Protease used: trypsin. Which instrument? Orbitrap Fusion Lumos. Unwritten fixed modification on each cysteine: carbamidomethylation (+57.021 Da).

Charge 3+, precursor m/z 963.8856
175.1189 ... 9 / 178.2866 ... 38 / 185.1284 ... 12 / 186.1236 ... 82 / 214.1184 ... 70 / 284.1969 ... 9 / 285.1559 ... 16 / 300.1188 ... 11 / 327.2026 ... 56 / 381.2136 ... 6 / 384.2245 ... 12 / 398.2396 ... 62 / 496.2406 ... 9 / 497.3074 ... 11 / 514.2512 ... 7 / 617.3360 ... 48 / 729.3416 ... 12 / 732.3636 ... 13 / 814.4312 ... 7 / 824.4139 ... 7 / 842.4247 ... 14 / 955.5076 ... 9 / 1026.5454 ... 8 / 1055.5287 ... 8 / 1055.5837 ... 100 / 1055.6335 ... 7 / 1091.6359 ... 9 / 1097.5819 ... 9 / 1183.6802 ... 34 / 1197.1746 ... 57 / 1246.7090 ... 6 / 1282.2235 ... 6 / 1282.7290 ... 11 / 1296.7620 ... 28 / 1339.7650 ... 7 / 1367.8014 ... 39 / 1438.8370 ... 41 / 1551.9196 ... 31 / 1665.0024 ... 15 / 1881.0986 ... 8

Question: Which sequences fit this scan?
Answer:
* NVIAVPDSLTSQLLAALKPLIDQGGLSR	firm, 99%

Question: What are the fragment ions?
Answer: 175.1189 = y1; 185.1284 = int. IA; 186.1236 = a2; 214.1184 = b2; 284.1969 = int. VIA; 300.1188 = int. PDS; 327.2026 = b3; 381.2136 = b4-NH3; 398.2396 = b4; 497.3074 = b5; 514.2512 = int. PDSLT; 617.3360 = y6; 732.3636 = y7; 1055.5837 = y10; 1097.5819 = b11; 1183.6802 = y11; 1197.1746 = y23++; 1246.7090 = y24++; 1282.2235 = y25++; 1282.7290 = y25++ iso1; 1296.7620 = y12; 1367.8014 = y13; 1438.8370 = y14; 1551.9196 = y15; 1665.0024 = y16

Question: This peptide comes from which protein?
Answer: USG-1 protein (usg, P08390), residues 125 to 152.

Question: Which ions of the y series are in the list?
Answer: y1, y6, y7, y10, y11, y12, y13, y14, y15, y16, y23, y24 and y25.